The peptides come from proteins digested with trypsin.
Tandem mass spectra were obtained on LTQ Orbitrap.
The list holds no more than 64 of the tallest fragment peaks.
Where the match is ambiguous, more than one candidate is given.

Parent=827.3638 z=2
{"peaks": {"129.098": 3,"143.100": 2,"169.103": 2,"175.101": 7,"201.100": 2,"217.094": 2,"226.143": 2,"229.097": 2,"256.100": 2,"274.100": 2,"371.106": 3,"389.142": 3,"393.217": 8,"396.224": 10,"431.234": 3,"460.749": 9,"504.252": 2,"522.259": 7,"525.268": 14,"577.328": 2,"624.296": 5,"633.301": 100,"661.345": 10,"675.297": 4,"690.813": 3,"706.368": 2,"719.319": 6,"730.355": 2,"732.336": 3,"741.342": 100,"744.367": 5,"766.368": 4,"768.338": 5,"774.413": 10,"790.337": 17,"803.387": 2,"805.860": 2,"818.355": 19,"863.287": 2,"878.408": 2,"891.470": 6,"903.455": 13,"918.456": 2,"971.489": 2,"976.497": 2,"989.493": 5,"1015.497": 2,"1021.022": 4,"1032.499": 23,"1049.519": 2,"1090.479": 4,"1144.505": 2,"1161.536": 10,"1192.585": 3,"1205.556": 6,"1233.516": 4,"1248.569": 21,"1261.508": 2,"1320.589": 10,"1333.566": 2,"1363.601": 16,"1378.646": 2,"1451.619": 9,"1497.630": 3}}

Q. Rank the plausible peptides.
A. (+57.02)-DTDSEEEIREAFR
Reliability: 85%
Competing matches: D(+57.02)TDSEEEIREAFR (5%)

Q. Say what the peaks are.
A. 274.100 [b2] | 393.217 [y3] | 396.224 [y6 2+] | 460.749 [y7 2+] | 504.252 [y4-H2O] | 522.259 [y4] | 525.268 [y8 2+] | 624.296 [y10-H2O 2+] | 633.301 [y10 2+] | 661.345 [y5-NH3] | 690.813 [y11 2+] | 732.336 [y12-H2O 2+] | 741.342 [y12 2+] | 774.413 [y6-NH3] | 818.355 [parent-H2O 2+] | 863.287 [b7] | 903.455 [y7-NH3] | 1032.499 [y8-NH3] | 1049.519 [y8] | 1161.536 [y9-NH3] | 1248.569 [y10-NH3] | 1261.508 [b10] | 1363.601 [y11-NH3]

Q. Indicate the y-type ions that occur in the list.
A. y3, y4, y6, y7, y8, y10, y11 and y12.

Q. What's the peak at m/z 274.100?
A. It is b2 at m/z 274.100: the first 2 residues (DT), charge 1+.